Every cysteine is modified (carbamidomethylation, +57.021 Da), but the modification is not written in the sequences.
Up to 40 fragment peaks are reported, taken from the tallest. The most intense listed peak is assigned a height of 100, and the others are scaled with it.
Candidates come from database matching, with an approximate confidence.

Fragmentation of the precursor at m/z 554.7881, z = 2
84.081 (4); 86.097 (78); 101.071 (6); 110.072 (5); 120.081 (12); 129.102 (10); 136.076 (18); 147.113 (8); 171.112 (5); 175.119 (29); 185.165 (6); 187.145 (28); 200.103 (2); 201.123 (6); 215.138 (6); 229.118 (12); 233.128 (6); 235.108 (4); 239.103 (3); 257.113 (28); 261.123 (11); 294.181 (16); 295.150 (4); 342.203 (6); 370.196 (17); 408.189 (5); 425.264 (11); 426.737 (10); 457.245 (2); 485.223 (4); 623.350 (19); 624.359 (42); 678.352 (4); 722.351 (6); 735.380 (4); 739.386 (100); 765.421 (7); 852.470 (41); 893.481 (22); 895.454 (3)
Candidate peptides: {"(fo)-EVIDAQLHR": 0.85}
Mods: formylation on the N-terminus; Molecular formula: C47H77N15O16; Calculated mass: 1107.5673 Da; Mass error: -5.1 ppm; Share of listed intensity explained: 65%; Bonds covered: 5 of 8; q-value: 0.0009; Species: Sordaria macrospora; Order not fixed by the main ion series: E1-V2, A5-Q6, L7-H8
Fragment assignments: y1 = 175.119, y3 = 425.264, y5 = 624.359, y6 = 739.386, y7 = 852.470, y7²⁺ = 426.737, b2 = 257.113, b3 = 370.196, b4 = 485.223, y2-NH3 = 295.150, b2-H2O = 239.103, a2 = 229.118, a3 = 342.203, AQ internal = 200.103, imm(L/I) = 86.097, imm(Q) = 101.071, imm(H) = 110.072

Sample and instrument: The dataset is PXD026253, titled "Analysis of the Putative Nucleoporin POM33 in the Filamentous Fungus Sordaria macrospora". The sample was prepared from Sordaria macrospora. Sample details: material: mycelium; medium: biomalt maize medium (BMM), liquid; time: 3 days growth; extract: anti-TagRFP-T pulldown, in-gel tryptic digest. Digestion protease: trypsin. Instrument of acquisition: Q Exactive HF. Note that fragments of known charge are reported as if singly charged.